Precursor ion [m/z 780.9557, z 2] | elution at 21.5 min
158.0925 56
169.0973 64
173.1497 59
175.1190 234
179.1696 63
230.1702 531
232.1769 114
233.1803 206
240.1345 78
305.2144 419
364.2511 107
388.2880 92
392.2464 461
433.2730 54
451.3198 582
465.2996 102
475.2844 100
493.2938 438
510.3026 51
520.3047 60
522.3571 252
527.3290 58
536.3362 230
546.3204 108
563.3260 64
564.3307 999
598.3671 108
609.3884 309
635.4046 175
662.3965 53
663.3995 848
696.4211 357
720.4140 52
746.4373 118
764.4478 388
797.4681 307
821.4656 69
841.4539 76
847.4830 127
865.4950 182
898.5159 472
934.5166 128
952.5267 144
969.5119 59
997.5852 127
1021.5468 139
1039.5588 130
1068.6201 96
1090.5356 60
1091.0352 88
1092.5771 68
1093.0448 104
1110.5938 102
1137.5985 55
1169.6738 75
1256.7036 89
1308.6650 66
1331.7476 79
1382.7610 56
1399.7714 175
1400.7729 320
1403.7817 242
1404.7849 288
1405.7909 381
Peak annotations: intact tag 305.2144, a1 364.2511, b1 392.2464, y1 451.3198, a2 465.2996, b2-H2O 475.2844, b2 493.2938, y2 522.3571, a3 536.3362, b3-H2O 546.3204, b3 564.3307, y3 609.3884, a4 635.4046, b4 663.3995, y4 696.4211, b5-H2O 746.4373, b5 764.4478, y5 797.4681, b6-H2O 847.4830, b6 865.4950, y6 898.5159, b7-H2O 934.5166, b7 952.5267, y7 997.5852, b8-H2O 1021.5468, b8 1039.5588, y8 1068.6201, b9-H2O 1092.5771, b9 1110.5938, y9 1169.6738
Best match: (tmtpro)-STAVTTSSAK(tmtpro) (0.99)
PTMs: a TMTpro tag on the N-terminus and a TMTpro tag on K10
Molecular formula: C54[13C]14H119N13[15N]4O23
Calculated monoisotopic mass: 1559.9016 Da
Share of listed intensity explained: 66%
Cleavages seen: 9 of 9
Source protein: RNA-binding protein Raly (RALY, Q9UKM9)
Location: 170-179
Species: Homo sapiens
Observed mass: 1559.897 Da

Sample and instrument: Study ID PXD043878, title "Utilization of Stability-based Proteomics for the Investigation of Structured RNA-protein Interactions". Sample from Homo sapiens. The sample: strain: LNCaP; material: nuclear lysate. The digest was prepared with trypsin. Spectra were recorded on Orbitrap Exploris 480 using HCD fragmentation.